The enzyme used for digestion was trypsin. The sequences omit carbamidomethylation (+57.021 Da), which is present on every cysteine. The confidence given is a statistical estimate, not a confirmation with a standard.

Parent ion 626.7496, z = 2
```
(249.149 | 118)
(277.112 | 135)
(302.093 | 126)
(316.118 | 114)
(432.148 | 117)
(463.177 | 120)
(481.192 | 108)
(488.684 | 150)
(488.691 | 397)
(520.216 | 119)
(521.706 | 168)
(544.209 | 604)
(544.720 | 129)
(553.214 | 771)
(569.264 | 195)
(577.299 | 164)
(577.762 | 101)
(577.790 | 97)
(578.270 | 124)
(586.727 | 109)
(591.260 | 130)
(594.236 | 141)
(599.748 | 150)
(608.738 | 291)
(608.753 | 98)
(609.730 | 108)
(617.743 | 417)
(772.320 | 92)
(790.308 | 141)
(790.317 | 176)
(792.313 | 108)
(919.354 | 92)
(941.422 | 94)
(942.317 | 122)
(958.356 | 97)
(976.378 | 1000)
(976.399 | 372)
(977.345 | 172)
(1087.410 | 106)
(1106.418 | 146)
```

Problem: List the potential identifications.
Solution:
1. FEGEDY[Phospho]REK: near certain

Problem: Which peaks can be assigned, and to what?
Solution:
  976.38 y7
  553.21 y8²⁺
  544.21 y8-H2O²⁺
  617.74 precursor-H2O²⁺
  488.69 y7²⁺
  790.32 y5
  977.35 b7
  463.18 b4
  1087.41 y8-H2O
  577.76 precursor-H3PO4²⁺
  958.36 y7-H2O
  919.35 y6

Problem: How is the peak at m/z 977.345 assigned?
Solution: The m/z 977.345 peak is b7, meaning the first 7 residues (FEGEDYR), charge 1+.

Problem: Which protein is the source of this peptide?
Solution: SWI/SNF-related matrix-associated actin-dependent regulator of chromatin subfamily A member 5 (SMARCA5, O60264), residues 714 to 722; it is shared, with other genes numbering 1.

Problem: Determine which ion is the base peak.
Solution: That peak, m/z 976.378, is y7: the last 7 residues (GEDYREK), charge 1+.